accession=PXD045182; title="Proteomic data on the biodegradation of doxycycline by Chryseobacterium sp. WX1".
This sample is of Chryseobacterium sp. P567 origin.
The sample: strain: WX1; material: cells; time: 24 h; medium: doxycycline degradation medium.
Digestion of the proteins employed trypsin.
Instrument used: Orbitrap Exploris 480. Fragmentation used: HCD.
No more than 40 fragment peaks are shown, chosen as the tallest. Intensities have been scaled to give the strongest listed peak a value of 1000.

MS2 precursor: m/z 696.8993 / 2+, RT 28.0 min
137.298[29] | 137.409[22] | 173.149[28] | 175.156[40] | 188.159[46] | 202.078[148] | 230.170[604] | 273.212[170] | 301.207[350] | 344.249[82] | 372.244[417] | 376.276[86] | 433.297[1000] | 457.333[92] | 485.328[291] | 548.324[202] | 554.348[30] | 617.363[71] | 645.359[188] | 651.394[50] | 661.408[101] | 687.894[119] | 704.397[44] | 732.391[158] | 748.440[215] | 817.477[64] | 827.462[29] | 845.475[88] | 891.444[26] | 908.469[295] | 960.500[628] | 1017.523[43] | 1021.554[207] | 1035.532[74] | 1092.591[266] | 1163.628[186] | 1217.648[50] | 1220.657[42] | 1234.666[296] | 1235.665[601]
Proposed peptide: (+229.16)-AALC(+57.02)SLDGK(+229.16) (very strong)
Chemical formula: C54[13C]8H107N13[15N]2O18S
Intensity explained: 78%
Backbone bonds with an ion: 8 of 8
Annotation: 230.17 -> tag ion | 273.21 -> a1 | 301.21 -> b1 | 344.25 -> a2 | 372.24 -> b2 | 376.28 -> y1 | 433.30 -> y2 | 457.33 -> a3 | 485.33 -> b3 | 548.32 -> y3 | 617.36 -> a4 | 645.36 -> b4 | 661.41 -> y4 | 687.89 -> precursor-H2O++ | 704.40 -> a5 | 732.39 -> b5 | 748.44 -> y5 | 817.48 -> a6 | 827.46 -> b6-H2O | 845.48 -> b6 | 891.44 -> y6-NH3 | 908.47 -> y6 | 960.50 -> b7 | 1017.52 -> b8 | 1021.55 -> y7 | 1092.59 -> y8